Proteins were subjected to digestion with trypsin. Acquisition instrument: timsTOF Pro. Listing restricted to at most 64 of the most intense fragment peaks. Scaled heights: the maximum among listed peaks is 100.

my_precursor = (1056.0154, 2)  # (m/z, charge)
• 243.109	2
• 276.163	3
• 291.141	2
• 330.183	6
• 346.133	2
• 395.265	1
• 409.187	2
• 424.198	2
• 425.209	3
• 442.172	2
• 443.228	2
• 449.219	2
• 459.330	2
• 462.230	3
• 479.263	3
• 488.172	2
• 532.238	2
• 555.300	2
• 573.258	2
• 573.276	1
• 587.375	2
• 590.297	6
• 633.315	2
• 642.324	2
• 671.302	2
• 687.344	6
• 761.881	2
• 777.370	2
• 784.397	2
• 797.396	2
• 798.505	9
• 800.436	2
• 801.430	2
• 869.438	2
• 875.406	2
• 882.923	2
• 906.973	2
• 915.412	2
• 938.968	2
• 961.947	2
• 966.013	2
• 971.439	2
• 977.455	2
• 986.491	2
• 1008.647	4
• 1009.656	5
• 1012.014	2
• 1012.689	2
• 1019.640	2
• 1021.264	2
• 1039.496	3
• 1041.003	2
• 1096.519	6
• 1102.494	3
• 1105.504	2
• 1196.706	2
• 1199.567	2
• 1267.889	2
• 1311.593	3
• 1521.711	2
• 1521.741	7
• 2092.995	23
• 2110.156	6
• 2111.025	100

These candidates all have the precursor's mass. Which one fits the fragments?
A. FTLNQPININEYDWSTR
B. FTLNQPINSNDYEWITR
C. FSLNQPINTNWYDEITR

Option C: FSLNQPINTNWYDEITR.

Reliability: secure
Assigned peaks:
276.16 y(2)
330.18 b(3)-H2O
462.23 b(4)
573.26 b(5)-NH3
590.30 b(5)
633.32 y(5)
687.34 b(6)
800.44 b(7)
938.97 y(15)^2
1096.52 y(8)
1311.59 y(10)
1521.74 y(12)
2111.03 p